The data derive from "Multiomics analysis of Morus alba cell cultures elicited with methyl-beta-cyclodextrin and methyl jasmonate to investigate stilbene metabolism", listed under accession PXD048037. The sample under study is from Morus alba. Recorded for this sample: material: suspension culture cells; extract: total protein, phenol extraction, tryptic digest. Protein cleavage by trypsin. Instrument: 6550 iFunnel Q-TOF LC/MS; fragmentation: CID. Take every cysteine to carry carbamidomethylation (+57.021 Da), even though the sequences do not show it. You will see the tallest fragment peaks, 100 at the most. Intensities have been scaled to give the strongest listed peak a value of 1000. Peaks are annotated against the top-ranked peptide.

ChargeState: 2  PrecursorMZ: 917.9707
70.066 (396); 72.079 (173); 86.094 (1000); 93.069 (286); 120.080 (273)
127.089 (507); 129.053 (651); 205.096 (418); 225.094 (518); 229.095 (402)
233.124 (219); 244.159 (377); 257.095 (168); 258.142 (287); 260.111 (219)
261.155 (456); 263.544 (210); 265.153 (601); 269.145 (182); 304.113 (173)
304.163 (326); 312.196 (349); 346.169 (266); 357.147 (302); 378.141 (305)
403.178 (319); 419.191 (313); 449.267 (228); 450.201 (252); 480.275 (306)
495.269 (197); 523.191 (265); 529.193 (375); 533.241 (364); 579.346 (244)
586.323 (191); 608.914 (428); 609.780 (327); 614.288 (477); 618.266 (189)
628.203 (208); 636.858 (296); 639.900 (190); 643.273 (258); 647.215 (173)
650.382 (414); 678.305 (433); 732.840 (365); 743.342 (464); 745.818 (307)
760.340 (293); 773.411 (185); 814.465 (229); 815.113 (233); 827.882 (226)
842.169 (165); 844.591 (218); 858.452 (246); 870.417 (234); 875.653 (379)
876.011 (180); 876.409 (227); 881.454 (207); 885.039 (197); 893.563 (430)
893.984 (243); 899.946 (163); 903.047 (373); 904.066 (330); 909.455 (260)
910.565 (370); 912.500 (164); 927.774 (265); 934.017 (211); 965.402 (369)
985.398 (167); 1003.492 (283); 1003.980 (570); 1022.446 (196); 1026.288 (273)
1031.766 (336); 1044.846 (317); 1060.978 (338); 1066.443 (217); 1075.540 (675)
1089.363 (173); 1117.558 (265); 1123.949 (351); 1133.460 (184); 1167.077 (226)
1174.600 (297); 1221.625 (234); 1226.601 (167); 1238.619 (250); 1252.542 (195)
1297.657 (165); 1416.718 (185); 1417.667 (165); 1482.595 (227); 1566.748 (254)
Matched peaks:
y4 480.275
y5 +V 579.346
y6 +A 650.382
y9 +DFY 1075.540
y10 +V 1174.600
b2 +FG 205.096
b3 +V 304.163
b4 +D 419.191
precursor-NH3++ 909.455
immonium V 72.079
immonium F 120.080
First choice: FGVDNKVDFYAVSFVK, 0.90
Molecular formula: C88H127N19O24 | Error: -1.8 ppm | Share of listed intensity explained: 12% | Protein: Pyruvate kinase (L484_011487, W9RDX4) | Observed mass: 1833.927 Da | Residues the ladder does not order: F1-G2, N5-K6, D8-Y10, S13-K16